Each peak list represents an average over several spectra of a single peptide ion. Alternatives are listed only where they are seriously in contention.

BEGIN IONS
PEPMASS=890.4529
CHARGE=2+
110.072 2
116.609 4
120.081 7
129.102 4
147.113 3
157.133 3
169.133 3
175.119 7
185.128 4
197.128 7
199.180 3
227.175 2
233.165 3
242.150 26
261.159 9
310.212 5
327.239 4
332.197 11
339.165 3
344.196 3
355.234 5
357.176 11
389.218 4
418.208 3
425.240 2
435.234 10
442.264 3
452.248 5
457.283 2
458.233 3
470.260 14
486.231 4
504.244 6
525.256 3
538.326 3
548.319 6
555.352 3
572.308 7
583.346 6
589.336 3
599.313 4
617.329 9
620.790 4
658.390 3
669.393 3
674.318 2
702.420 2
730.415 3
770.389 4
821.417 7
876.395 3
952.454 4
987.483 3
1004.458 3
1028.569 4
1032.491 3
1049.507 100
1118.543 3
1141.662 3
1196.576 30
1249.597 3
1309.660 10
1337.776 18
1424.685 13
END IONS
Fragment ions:
  175.119 y(1) +R
  435.234 y(3) +PY
  548.319 y(4) +L
  821.417 y(7) +GSE
  952.454 y(8) +M
  1049.507 y(9) +P
  525.256 y(9)²⁺
  242.150 b(3) +GAL
  355.234 b(4) +L
  470.260 b(5) +D
  583.346 b(6) +L
  418.208 y(3)-NH3
  452.248 b(5)-H2O
  327.239 a(4)
  442.264 a(5)
  555.352 a(6)
  157.133 int(AL-CO)
  185.128 int(AL)
  199.180 int(LL-CO)
  227.175 int(LL)
  120.081 imm. F
Sequence: GALLDLF[Deamidated]PMGSELPYR 99%
Modified residues: deamidation on F7
Chemical formula: C82H126N18O24S
Calculated mass: 1778.8913 Da
Matched intensity: 49%
Protein: Transcription-repair-coupling factor (mfd, P30958)
Residues the ladder does not order: G1-L3, G10-E12, P14-Y15

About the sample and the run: The sample was taken from Escherichia coli. Acquired with HCD fragmentation.